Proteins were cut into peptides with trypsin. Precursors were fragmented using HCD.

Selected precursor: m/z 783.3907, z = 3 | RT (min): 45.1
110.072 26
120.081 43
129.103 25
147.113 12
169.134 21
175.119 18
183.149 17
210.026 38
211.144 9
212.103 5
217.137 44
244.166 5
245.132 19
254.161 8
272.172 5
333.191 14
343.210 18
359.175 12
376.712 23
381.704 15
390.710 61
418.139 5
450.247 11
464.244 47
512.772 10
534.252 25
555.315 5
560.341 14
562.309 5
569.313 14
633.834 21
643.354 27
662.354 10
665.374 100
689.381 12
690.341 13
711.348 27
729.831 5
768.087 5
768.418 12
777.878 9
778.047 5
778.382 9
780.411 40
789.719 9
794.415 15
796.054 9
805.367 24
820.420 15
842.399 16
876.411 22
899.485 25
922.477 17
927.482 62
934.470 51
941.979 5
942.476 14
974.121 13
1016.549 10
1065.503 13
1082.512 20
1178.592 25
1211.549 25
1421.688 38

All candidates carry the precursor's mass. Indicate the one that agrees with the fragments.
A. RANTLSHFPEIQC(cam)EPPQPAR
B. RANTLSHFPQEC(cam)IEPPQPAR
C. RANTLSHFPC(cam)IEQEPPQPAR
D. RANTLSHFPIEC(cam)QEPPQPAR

Result: D, RANTLSHFPIEC(cam)QEPPQPAR. For the b and y ions, the match counts are 17 for A, 15 for B, 16 for C and 20 for D.

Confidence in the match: 98%
Identified fragments:
y1 175.119
y3 343.210
y6 665.374
y6^2 333.191
y7 794.415
y8 922.477
y9 1082.512
y10 1211.549
y12 1421.688
y12^2 711.348
b6 643.354
b7 780.411
b7^2 390.710
b8 927.482
b8^2 464.244
b9^2 512.772
b10^2 569.313
b11^2 633.834
b13^2 777.878
b14^2 842.399
b7-H2O^2 381.704
a8 899.485
int. PI-CO 183.149
int. PI 211.144
int. EC(cam)Q 418.139
H immonium 110.072
F immonium 120.081
b13^2 13C 778.382